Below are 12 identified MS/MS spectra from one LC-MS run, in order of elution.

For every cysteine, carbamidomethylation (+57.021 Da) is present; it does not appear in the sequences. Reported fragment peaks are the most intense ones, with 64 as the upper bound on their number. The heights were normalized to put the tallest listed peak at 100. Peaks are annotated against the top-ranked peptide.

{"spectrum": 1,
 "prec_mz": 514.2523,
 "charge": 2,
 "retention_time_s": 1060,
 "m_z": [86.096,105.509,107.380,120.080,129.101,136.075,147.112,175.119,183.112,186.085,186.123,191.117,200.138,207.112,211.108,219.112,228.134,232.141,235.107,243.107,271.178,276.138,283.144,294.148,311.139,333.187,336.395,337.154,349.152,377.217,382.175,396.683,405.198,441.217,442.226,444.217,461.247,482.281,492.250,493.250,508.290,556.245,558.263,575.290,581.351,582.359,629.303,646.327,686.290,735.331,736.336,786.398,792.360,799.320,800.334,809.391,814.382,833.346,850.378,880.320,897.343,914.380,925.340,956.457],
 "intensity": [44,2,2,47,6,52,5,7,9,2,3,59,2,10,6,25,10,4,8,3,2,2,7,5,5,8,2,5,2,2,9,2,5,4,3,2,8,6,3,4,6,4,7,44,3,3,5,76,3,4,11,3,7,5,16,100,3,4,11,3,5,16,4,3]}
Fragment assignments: 175.119 (y1 +R) | 232.141 (y2 +G) | 333.187 (y3 +T) | 461.247 (y4 +Q) | 575.290 (y5 +N) | 646.327 (y6 +A) | 809.391 (y7 +Y) | 405.198 (y7^2+) | 956.457 (y8 +F) | 219.112 (b2 +AF) | 382.175 (b3 +Y) | 444.217 (y4-NH3) | 558.263 (y5-NH3) | 629.303 (y6-NH3) | 792.360 (y7-NH3) | 396.683 (y7-NH3^2+) | 191.117 (a2) | 186.085 (int AN) | 207.112 (int YA-CO) | 235.107 (int YA) | 243.107 (int NQ) | 283.144 (int FY-CO) | 311.139 (int FY) | 349.152 (int YAN) | 120.080 (imm F) | 136.075 (imm Y)
Assignment: AFYANQTGR (prob. 99%)
Chemical formula: C45H66N14O14
Observed mass: 1026.490 Da

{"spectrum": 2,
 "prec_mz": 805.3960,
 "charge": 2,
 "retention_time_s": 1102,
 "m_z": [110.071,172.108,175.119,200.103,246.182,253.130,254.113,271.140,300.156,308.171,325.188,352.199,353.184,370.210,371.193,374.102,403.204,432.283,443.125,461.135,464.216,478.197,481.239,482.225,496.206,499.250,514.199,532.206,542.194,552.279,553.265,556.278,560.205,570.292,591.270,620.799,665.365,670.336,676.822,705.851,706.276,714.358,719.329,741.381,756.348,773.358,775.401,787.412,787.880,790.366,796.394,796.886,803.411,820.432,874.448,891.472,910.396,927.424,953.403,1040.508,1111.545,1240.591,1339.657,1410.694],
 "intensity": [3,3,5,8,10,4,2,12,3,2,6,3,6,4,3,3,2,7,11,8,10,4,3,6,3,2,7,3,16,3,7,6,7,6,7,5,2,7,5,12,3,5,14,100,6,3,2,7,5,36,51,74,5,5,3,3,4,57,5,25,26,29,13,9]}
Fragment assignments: 175.119 (y1 +R) | 591.270 (y4 +CQQ) | 719.329 (y5 +Q) | 790.366 (y6 +A) | 927.424 (y7 +H) | 464.216 (y7^2+) | 1040.508 (y8 +L) | 1111.545 (y9 +A) | 556.278 (y9^2+) | 1240.591 (y10 +E) | 620.799 (y10^2+) | 1339.657 (y11 +V) | 670.336 (y11^2+) | 1410.694 (y12 +A) | 705.851 (y12^2+) | 200.103 (b2 +QA) | 271.140 (b3 +A) | 370.210 (b4 +V) | 499.250 (b5 +E) | 570.292 (b6 +A) | 820.432 (b8 +LH) | 891.472 (b9 +A) | 910.396 (y7-NH3) | 253.130 (b3-H2O) | 254.113 (b3-NH3) | 352.199 (b4-H2O) | 353.184 (b4-NH3) | 481.239 (b5-H2O) | 482.225 (b5-NH3) | 552.279 (b6-H2O) | 553.265 (b6-NH3) | 665.365 (b7-H2O) | 803.411 (b8-NH3) | 874.448 (b9-NH3) | 172.108 (a2) | 796.394 (parent-H2O^2+) | 796.886 (parent-NH3^2+) | 300.156 (int AVE) | 371.193 (int AAVE) | 110.071 (imm H)
Assignment: QAAVEALHAQCQQR (prob. 99%)
Chemical formula: C65H108N24O22S
Observed mass: 1608.777 Da

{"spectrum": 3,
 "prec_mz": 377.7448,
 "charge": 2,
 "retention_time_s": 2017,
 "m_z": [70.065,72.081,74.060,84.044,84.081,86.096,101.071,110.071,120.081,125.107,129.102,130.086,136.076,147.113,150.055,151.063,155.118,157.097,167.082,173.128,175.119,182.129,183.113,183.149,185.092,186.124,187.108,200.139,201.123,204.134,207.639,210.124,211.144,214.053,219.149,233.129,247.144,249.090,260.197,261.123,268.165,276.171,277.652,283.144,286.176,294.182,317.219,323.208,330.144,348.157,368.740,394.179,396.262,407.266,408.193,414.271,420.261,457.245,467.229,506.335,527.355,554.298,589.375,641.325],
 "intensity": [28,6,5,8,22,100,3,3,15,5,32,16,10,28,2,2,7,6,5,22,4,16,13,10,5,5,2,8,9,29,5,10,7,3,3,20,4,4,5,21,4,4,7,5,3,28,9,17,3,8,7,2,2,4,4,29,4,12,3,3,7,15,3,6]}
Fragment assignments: 147.113 (y1 +K) | 204.134 (y2 +G) | 317.219 (y3 +L) | 414.271 (y4 +P) | 207.639 (y4^2+) | 527.355 (y5 +L) | 129.102 (y1-H2O) | 130.086 (y1-NH3) | 186.124 (y2-H2O) | 187.108 (y2-NH3) | 396.262 (y4-H2O) | 210.124 (b2-H2O) | 323.208 (b3-H2O) | 420.261 (b4-H2O) | 101.071 (a1) | 200.139 (a2) | 368.740 (parent-H2O^2+) | 183.149 (int LP-CO) | 211.144 (int LP) | 268.165 (int PLG) | 70.065 (imm P) | 72.081 (imm V) | 84.044 (imm Q-NH3) | 84.081 (imm K-NH3) | 86.096 (imm L/I)
Assignment: QVLPLGK (prob. 99%)
Chemical formula: C35H63N9O9
Observed mass: 753.475 Da

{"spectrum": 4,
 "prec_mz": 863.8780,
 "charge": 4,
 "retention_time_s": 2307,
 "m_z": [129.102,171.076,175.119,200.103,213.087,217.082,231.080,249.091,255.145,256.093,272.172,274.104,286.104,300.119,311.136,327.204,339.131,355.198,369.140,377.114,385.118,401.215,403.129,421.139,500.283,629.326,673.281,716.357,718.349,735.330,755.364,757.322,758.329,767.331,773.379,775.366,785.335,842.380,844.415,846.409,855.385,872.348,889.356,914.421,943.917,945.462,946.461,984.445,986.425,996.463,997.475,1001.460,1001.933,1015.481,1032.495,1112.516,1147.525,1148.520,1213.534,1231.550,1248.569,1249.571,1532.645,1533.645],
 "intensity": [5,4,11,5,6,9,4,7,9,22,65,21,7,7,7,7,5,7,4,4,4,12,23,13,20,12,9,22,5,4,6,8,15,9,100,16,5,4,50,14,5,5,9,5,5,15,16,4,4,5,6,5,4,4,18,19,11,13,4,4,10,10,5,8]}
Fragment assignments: 175.119 (y1 +R) | 272.172 (y2 +P) | 401.215 (y3 +E) | 500.283 (y4 +V) | 629.326 (y5 +E) | 716.357 (y6 +S) | 773.379 (y7 +G) | 844.415 (y8 +A) | 945.462 (y9 +T) | 1032.495 (y10 +S) | 1147.525 (y11 +D) | 1248.569 (y12 +T) | 274.104 (b3 +GDT) | 421.139 (b4 +M[Oxidation]) | 1532.645 (b15) | 255.145 (y2-NH3) | 755.364 (y7-H2O) | 1231.550 (y12-NH3) | 256.093 (b3-H2O) | 403.129 (b4-H2O) | 757.322 (b8-H2O) | 200.103 (int AQ) | 213.087 (int PD) | 217.082 (int DT) | 231.080 (int TM[Oxidation]-H2O) | 249.091 (int TM[Oxidation]) | 300.119 (int PDS) | 355.198 (int PTGV) | 946.461 (y9 isotope) | 1148.520 (y11 isotope) | 1249.571 (y12 isotope) | 1533.645 (b15 isotope)
Assignment: GDTM[Oxidation]PTGVAEDDKAQPDSSSAQTDSTAGSEVEPR (prob. 90%)
Chemical formula: C136H218N40O63S
Observed mass: 3451.483 Da

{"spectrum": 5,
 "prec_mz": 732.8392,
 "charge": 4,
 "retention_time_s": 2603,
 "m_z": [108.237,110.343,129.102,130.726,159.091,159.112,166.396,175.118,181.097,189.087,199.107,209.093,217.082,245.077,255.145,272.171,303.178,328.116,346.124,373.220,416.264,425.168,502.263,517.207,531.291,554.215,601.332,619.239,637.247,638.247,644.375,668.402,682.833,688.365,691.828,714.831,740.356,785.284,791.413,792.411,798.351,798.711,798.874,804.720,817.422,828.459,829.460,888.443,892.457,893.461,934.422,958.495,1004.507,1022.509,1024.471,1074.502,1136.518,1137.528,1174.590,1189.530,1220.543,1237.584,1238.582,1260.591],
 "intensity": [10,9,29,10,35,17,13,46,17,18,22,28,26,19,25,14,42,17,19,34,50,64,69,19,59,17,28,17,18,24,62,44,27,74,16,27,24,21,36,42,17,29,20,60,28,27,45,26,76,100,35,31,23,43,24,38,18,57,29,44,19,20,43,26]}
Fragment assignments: 175.118 (y1 +R) | 272.171 (y2 +P) | 373.220 (y3 +T) | 502.263 (y4 +E) | 601.332 (y5 +V) | 688.365 (y6 +S) | 888.443 (y8 +AE) | 1074.502 (y10 +GE) | 1189.530 (y11 +D) | 1260.591 (y12 +A) | 804.720 (y22^3+) | 517.207 (b5) | 255.145 (y2-NH3) | 159.091 (imm W)
Assignment: GASDWPAREPTENEKADGEAESVETPR (prob. 90%)
Chemical formula: C121H186N36O49
Observed mass: 2927.328 Da

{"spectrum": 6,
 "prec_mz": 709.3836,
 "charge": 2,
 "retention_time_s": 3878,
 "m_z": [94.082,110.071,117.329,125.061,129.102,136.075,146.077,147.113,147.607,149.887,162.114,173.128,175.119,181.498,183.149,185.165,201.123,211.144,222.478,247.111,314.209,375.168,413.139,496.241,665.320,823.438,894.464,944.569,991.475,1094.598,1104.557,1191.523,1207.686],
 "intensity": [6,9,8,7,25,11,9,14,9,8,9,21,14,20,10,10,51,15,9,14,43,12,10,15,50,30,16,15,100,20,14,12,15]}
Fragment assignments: 147.113 (y1 +K) | 665.320 (y5) | 991.475 (y8 +PTQ) | 496.241 (y8^2+) | 1104.557 (y9 +I) | 201.123 (b2 +SL) | 314.209 (b3 +I) | 129.102 (y1-H2O) | 173.128 (a2) | 183.149 (int IP-CO) | 211.144 (int IP) | 136.075 (imm Y)
Assignment: SLIIPTQPYEEK (prob. 90%)
Chemical formula: C65H104N14O21
Observed mass: 1416.753 Da

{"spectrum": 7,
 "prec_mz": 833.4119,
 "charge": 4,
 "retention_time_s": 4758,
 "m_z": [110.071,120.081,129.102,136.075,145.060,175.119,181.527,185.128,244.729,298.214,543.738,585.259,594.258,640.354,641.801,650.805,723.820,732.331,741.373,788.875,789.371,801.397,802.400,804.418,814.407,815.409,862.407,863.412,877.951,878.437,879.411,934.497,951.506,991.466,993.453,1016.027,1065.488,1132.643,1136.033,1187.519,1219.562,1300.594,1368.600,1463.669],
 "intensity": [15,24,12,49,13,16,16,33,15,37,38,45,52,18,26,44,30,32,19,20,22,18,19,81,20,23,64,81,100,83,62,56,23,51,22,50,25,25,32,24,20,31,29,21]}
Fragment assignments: 951.506 (y8) | 640.354 (y12^2+) | 804.418 (y16^2+) | 877.951 (y17^2+ +F) | 934.497 (y18^2+ +L) | 1016.027 (y19^2+ +Y) | 543.738 (b10^2+) | 1187.519 (b11 +T) | 594.258 (b11^2+) | 1300.594 (b12 +L) | 650.805 (b12^2+) | 1463.669 (b13 +Y) | 732.331 (b13^2+) | 788.875 (b14^2+ +L) | 862.407 (b15^2+ +F) | 991.466 (b28^3+) | 129.102 (y1-H2O) | 585.259 (b11-H2O^2+) | 641.801 (b12-H2O^2+) | 723.820 (b13-NH3^2+) | 110.071 (imm H) | 120.081 (imm F) | 136.075 (imm Y) | 789.371 (b14^2+ isotope)
Assignment: KGHSLCSNSDTLYLFGGVDATGVKEDGYVLK (prob. 90%)
Chemical formula: C146H228N38O49S
Observed mass: 3329.618 Da

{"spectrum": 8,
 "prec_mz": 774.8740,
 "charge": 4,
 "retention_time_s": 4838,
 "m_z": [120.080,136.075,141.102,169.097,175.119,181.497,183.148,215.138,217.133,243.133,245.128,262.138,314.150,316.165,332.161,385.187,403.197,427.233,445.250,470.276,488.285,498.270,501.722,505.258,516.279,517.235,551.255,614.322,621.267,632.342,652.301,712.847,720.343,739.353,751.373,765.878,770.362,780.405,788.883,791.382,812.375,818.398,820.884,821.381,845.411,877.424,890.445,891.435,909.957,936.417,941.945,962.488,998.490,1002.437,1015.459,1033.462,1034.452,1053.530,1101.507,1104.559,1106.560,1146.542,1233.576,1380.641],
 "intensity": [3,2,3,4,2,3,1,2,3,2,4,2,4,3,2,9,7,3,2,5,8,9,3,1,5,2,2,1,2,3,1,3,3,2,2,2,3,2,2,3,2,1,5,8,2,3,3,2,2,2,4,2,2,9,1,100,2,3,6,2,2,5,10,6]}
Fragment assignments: 262.138 (y2 +DK) | 505.258 (y4 +KD) | 652.301 (y5 +M[Oxidation]) | 751.373 (y6 +V) | 1106.560 (y9 +NQL) | 712.847 (y12^2+ +GNF) | 770.362 (y13^2+ +D) | 820.884 (y14^2+ +T) | 877.424 (y15^2+ +L) | 941.945 (y16^2+ +E) | 998.490 (y17^2+ +I) | 1002.437 (b10) | 501.722 (b10^2+) | 1101.507 (b11 +V) | 551.255 (b11^2+) | 788.883 (y14-CH4SO^2+) | 812.375 (y14-NH3^2+) | 720.343 (b14-NH3^2+) | 120.080 (imm F) | 821.381 (y14^2+ isotope)
Assignment: AGSPEKETSDVIELTDGNFNQLVM[Oxidation]KDDK (prob. 90%)
Chemical formula: C130H210N34O51S
Observed mass: 3095.467 Da

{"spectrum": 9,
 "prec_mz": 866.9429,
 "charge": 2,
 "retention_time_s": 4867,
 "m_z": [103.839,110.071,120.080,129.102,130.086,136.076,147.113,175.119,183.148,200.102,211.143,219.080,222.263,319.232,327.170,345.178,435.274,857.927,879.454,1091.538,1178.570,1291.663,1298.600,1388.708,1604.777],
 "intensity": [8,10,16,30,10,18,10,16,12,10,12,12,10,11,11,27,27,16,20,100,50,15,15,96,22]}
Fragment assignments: 175.119 (y1 +R) | 435.274 (y3 +LF) | 879.454 (y7) | 1091.538 (y9 +PD) | 1178.570 (y10 +S) | 1291.663 (y11 +L) | 1388.708 (y12 +P) | 1604.777 (y14 +SE) | 345.178 (b3 +KSE) | 1298.600 (b12) | 327.170 (b3-H2O) | 857.927 (parent-H2O^2+) | 183.148 (int PL-CO) | 211.143 (int PL) | 120.080 (imm F)
Assignment: KSEPLSPDEVTDLFR (prob. 99%)
Chemical formula: C76H121N19O27
Observed mass: 1731.871 Da

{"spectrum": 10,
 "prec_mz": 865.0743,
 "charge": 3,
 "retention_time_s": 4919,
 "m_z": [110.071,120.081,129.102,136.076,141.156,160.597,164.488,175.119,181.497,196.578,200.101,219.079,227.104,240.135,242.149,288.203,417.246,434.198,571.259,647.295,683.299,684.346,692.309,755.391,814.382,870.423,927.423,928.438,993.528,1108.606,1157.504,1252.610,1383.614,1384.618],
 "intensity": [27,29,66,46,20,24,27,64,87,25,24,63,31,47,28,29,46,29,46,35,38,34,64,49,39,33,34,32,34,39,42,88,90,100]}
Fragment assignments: 175.119 (y1 +R) | 434.198 (y4 +SGD) | 571.259 (y5 +H) | 684.346 (y6 +L) | 755.391 (y7 +A) | 870.423 (y8 +D) | 927.423 (y9 +G) | 1157.504 (y11 +TE) | 1383.614 (y13 +PE) | 692.309 (y13^2+) | 683.299 (y13-H2O^2+) | 110.071 (imm H) | 136.076 (imm Y) | 1384.618 (y13 isotope)
Assignment: YPSGYLELSSLPETEGDALHSGDR (prob. 90%)
Chemical formula: C112H169N29O42
Observed mass: 2592.201 Da

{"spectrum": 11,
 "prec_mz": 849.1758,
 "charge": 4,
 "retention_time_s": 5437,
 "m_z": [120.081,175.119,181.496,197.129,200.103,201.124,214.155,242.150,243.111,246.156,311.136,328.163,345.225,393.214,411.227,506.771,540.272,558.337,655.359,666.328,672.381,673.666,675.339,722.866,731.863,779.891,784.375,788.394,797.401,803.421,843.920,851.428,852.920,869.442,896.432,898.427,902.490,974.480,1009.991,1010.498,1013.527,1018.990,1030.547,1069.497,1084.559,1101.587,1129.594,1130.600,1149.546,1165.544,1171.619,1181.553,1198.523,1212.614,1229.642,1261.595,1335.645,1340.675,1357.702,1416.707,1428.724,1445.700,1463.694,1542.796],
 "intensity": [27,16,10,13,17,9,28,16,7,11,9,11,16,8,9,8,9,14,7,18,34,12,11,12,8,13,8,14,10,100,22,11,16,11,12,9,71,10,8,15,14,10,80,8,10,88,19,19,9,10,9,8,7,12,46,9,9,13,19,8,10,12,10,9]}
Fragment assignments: 175.119 (y1 +R) | 246.156 (y2 +A) | 345.225 (y3 +V) | 558.337 (y5 +NV) | 672.381 (y6 +N) | 803.421 (y7 +M) | 902.490 (y8 +V) | 1030.547 (y9 +Q) | 1101.587 (y10 +A) | 1229.642 (y11 +Q) | 1357.702 (y12 +Q) | 1428.724 (y13 +A) | 1542.796 (y14 +N) | 242.150 (b2 +QL) | 675.339 (b12^2+) | 852.920 (b15^2+ +LNQ) | 1018.990 (b18^2+ +FNA) | 655.359 (y6-NH3) | 1013.527 (y9-NH3) | 1084.559 (y10-NH3) | 1212.614 (y11-NH3) | 1340.675 (y12-NH3) | 411.227 (b4-NH3) | 540.272 (b5-NH3) | 784.375 (b7-H2O) | 1261.595 (b11-NH3) | 666.328 (b12-H2O^2+) | 1445.700 (b13-NH3) | 722.866 (b13-H2O^2+) | 779.891 (b14-H2O^2+) | 843.920 (b15-H2O^2+) | 974.480 (b17-H2O^2+) | 1009.991 (b18-H2O^2+) | 214.155 (a2) | 200.103 (int AQ) | 201.124 (int LS) | 243.111 (int NQ) | 328.163 (int AQQ) | 120.081 (imm F) | 1010.498 (b18-H2O^2+ isotope)
Assignment: QLSVEMNPHLEALNQFNAQQAQVMNNVVAR (prob. 99%)
Chemical formula: C144H233N45O46S2
Observed mass: 3392.674 Da

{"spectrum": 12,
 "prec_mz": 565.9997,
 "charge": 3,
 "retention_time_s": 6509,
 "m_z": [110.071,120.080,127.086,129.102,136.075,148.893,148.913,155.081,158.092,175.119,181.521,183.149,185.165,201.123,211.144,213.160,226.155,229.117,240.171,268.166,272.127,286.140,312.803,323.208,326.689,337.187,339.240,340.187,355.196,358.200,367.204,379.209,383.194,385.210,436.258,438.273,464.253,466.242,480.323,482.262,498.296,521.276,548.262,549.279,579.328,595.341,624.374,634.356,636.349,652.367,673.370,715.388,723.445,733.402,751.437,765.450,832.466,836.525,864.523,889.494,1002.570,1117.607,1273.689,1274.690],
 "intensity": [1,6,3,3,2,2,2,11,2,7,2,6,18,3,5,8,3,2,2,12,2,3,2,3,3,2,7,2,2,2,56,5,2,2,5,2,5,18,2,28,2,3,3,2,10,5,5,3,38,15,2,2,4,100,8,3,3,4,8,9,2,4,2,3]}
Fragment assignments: 175.119 (y1 +R) | 379.209 (y3 +GF) | 466.242 (y4 +S) | 579.328 (y5 +L) | 636.349 (y6 +G) | 733.402 (y7 +P) | 367.204 (y7^2+) | 832.466 (y8 +V) | 889.494 (y9 +G) | 1002.570 (y10 +I) | 1117.607 (y11 +D) | 1273.689 (y13 +GV) | 213.160 (b2 +LV) | 480.323 (b5 +PLG) | 864.523 (b9) | 158.092 (y1-NH3) | 715.388 (y7-H2O) | 358.200 (y7-H2O^2+) | 185.165 (a2) | 836.525 (a9) | 127.086 (int PG-CO) | 155.081 (int PG) | 183.149 (int PL-CO) | 201.123 (int LS) | 211.144 (int PL) | 229.117 (int DI) | 268.166 (int PLG) | 272.127 (int GVD) | 286.140 (int DIG) | 355.196 (int PGLS) | 385.210 (int LGVD) | 482.262 (int PLGVD) | 120.080 (imm F) | 1274.690 (y13 isotope)
Assignment: LVPLGVDIGVPGLSGFR (prob. 99%)
Chemical formula: C79H130N20O21
Observed mass: 1694.977 Da

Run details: The biological source of the sample is Toxoplasma gondii ME49. Recorded for this sample: strain: ME49; extract: in-gel tryptic digest. Digested with trypsin. MS used: Orbitrap Eclipse.